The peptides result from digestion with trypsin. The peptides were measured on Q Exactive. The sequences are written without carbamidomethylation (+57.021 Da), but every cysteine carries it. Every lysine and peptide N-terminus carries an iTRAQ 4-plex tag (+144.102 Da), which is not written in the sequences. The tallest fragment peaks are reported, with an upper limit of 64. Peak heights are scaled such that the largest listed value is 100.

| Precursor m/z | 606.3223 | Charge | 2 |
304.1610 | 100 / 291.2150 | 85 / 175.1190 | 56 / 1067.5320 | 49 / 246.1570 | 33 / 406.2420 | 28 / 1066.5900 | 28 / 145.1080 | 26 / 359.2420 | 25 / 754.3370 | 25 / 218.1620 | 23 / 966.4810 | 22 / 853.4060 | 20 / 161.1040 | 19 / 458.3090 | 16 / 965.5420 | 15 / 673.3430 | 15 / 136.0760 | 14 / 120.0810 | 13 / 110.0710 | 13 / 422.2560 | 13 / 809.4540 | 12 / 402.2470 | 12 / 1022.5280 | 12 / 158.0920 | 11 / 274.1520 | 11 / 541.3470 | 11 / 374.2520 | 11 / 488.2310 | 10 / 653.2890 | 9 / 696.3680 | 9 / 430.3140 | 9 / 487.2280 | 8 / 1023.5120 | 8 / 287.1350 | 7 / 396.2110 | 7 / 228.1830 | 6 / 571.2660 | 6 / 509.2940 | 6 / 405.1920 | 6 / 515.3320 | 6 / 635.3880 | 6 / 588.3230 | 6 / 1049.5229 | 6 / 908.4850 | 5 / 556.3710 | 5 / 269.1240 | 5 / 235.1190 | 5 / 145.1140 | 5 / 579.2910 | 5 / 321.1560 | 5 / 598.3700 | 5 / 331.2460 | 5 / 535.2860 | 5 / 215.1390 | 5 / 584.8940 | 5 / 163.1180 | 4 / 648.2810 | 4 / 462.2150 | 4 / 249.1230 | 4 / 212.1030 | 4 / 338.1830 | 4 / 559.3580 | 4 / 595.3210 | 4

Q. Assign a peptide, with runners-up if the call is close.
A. TLVTFSDER
Assignment confidence: near certain

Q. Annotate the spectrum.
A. 175.1190 -> y1, 304.1610 -> y2, 653.2890 -> y5, 754.3370 -> y6, 853.4060 -> y7, 966.4810 -> y8, 246.1570 -> b1, 359.2420 -> b2, 458.3090 -> b3, 559.3580 -> b4, 908.4850 -> b7, 158.0920 -> y1-NH3, 287.1350 -> y2-NH3, 541.3470 -> b4-H2O, 218.1620 -> a1, 331.2460 -> a2, 430.3140 -> a3, 249.1230 -> internal TF, 120.0810 -> Imm-F, 145.1080 -> intact tag

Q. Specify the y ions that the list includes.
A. y1, y2, y5, y6, y7 and y8.

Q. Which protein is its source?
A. Insulin receptor (Insr, P15208), residues 597 to 605.

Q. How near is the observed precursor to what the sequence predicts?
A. Against the calculated m/z of 606.3231, the error is -1.2 ppm.

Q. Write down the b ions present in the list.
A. b1, b2, b3, b4 and b7.